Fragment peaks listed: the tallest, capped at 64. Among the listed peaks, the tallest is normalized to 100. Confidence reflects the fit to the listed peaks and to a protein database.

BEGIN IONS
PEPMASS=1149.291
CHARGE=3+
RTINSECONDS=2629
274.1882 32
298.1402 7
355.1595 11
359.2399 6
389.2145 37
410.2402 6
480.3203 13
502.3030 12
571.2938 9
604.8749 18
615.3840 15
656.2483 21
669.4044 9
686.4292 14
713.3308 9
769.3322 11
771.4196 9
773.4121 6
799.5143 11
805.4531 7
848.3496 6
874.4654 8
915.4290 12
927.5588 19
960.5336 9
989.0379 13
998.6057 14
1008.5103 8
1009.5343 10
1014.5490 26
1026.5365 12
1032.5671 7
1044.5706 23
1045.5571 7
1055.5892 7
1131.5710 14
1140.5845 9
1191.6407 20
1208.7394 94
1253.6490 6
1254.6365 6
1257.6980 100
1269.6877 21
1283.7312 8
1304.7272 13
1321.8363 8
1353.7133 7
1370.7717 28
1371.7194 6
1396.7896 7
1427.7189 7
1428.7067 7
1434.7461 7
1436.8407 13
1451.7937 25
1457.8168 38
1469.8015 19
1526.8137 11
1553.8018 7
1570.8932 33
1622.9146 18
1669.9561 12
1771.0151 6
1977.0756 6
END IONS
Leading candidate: LFPTIGAQVENVTVGPAEGEDLPLAQLALIDVR (confidence 0.90)
Mods: none
Formula: C155H253N39O49
Calculated mass: 3444.8504 Da
Bonds covered: 15 of 32
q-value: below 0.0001
From protein: AsmA family protein (MXAN_0182, Q1DFV8)
Organism: Myxococcus xanthus
Order taken from the database: L1-V12, T13-V14, P16-E18, G19-E20, P23-L24, V32-R33
Labelled peaks:
| m/z | ion |
|---|---|
| 274.19 | y2 |
| 298.14 | PAE internal |
| 355.16 | GPAE internal |
| 389.21 | y3 |
| 410.24 | PLAQ internal |
| 502.30 | y4 |
| 604.87 | y11^2+ |
| 615.38 | y5 |
| 669.40 | y6-NH3 |
| 686.43 | y6 |
| 799.51 | y7 |
| 927.56 | y8 |
| 960.53 | y18^2+ |
| 989.04 | y19^2+ |
| 998.61 | y9 |
| 1208.74 | y11 |
| 1269.69 | b12 |
| 1321.84 | y12 |
| 1353.71 | b13-NH3 |
| 1436.84 | y13 |
| 1451.79 | b14-H2O |
| 1469.80 | b14 |
| 1526.81 | b15 |
| 1622.91 | y15 |
| 1977.08 | y19 |

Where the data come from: Organism(s): Myxococcus xanthus DK 1622. Digestion: trypsin. Note that the data were acquired on Orbitrap Exploris 480 with HCD fragmentation.